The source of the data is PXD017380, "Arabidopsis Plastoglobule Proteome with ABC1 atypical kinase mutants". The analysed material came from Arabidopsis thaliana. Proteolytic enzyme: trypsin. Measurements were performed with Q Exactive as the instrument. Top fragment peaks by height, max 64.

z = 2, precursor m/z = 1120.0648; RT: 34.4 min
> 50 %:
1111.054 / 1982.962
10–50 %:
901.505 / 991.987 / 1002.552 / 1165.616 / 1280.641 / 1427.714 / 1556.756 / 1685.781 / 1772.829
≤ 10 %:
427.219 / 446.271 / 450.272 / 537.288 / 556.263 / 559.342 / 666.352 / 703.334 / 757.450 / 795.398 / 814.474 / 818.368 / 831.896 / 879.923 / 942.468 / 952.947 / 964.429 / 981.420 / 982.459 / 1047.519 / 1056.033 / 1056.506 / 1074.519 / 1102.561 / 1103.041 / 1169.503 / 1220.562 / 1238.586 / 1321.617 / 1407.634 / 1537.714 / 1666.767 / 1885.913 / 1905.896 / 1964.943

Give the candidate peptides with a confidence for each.
1. QKPISEEFDYTSGPTIEVAK	0.99

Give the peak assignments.
  1982.962 y18
  1111.054 p-H2O^2
  1772.829 y16
  1427.714 y13
  1556.756 y14
  991.987 y18^2
  1280.641 y12
  1165.616 y11
  1685.781 y15
  1002.552 y10
  901.505 y9
  814.474 y8
  1056.506 b9-H2O
  1885.913 y17
  1905.896 b17-NH3
  1964.943 y18-H2O
  1407.634 b12-H2O
  450.272 b4-NH3
  757.450 y7
  556.263 int. PISEE
  1056.033 y19^2
  1220.562 b10-NH3
  427.219 int. PISE
  795.398 b7-NH3
  666.352 b6-NH3
  952.947 b17-H2O^2
  703.334 int. PISEEF
  942.468 b8-NH3
  831.896 b15-H2O^2
  1047.519 y19-NH3^2
  1074.519 b9
  559.342 y5